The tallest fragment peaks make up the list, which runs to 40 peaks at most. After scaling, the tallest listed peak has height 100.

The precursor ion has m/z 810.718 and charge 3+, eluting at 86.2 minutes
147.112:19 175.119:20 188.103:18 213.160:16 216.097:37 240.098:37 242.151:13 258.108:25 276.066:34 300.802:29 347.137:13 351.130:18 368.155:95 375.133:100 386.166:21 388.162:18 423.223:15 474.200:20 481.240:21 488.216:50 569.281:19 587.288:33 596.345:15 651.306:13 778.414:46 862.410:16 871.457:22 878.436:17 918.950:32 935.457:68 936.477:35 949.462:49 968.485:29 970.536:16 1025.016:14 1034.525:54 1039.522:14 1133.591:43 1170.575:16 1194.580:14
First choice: NTTSEPPEYQLMTGAQIHQER 90%
Mods: none | Elemental formula: C102H160N30O37S | Share of listed intensity explained: 16% | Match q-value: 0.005 | Protein: Translation initiation factor IF-3, mitochondrial (Mtif3, B0BNE9) | Organism: Rattus norvegicus
Ion assignments: 175.119 [y(1)]; 188.103 [a(2)]; 216.097 [b(2)]; 386.166 [b(4)-H2O]; 569.281 [y(4)]; 949.462 [y(16)^2]; 1039.522 [y(9)]; 1170.575 [y(10)]
Probably co-isolated: C[Carbamidomethyl]DVIVVGGGISGM[Oxidation]AAAK (2+), giving 147.112 [y(1)]; 276.066 [b(2)]; 375.133 [b(3)]; 488.216 [b(4)]; 587.288 [b(5)]; 878.436 [y(10)]; 935.457 [y(11)]; 1034.525 [y(12)]; 1133.591 [y(13)]

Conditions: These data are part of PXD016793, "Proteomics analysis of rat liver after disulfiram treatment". Origin (species): Rattus norvegicus. The study asks how long-term dietary disulfiram changes the liver proteome in relation to its anti-obesity effects. Male Sprague-Dawley rats were fed standard diet alone or supplemented with a low or high dose of disulfiram for 12 weeks (8 per group). Livers were analysed by label-free proteomics. Conditions of this sample: strain: Sprague-Dawley; material: liver; treatment: none (standard diet alone); dose: 0 mg/kg body weight; medium: standard diet; time: 12 weeks. The proteins underwent trypsin digestion. These are HCD spectra acquired on Q Exactive.